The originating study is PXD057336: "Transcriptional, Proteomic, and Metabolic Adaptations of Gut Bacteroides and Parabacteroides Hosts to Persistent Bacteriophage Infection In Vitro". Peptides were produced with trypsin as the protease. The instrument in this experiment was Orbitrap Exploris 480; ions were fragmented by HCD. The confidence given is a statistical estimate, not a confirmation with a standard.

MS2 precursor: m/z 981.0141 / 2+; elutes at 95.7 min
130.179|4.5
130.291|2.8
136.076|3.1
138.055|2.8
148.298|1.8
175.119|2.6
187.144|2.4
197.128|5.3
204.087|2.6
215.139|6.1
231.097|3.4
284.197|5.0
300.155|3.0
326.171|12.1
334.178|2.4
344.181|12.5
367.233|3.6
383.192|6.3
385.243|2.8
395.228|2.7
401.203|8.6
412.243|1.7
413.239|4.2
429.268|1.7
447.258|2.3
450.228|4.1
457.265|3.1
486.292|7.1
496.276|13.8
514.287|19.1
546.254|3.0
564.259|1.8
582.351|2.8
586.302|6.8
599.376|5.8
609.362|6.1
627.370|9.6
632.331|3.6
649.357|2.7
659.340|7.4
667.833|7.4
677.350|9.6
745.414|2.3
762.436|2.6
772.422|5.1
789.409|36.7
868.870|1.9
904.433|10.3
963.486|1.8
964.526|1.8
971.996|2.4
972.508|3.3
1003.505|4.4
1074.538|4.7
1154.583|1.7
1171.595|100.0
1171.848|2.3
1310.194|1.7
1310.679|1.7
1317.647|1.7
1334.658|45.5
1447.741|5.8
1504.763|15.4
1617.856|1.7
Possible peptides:
1) ITELGIYPAVDPLESTSR (confidence 99%)
PTMs: none | Molecular formula: C87H141N21O30 | Precursor mass error: -0.9 ppm | Share of listed intensity explained: 84% | Bond coverage: 12 of 17
Marked peaks:
  175.119 y1
  450.228 y4
  789.409 y7
  904.433 y8
  1003.505 y9
  1074.538 y10
  1171.595 y11
  586.302 y11(2+)
  1334.658 y12
  667.833 y12(2+)
  1447.741 y13
  1504.763 y14
  1617.856 y15
  215.139 b2
  344.181 b3
  457.265 b4
  514.287 b5
  627.370 b6
  197.128 b2-H2O
  326.171 b3-H2O
  496.276 b5-H2O
  609.362 b6-H2O
  772.422 b7-H2O
  187.144 a2
  429.268 a4
  486.292 a5
  599.376 a6
  972.508 prec-NH3(2+)
  231.097 internal-TE
  284.197 internal-LGI
  300.155 internal-ELG
  334.178 internal-GIY
  383.192 internal-PAVD
  401.203 internal-TELG
  413.239 internal-ELGI
  447.258 internal-LGIY
  136.076 imm Y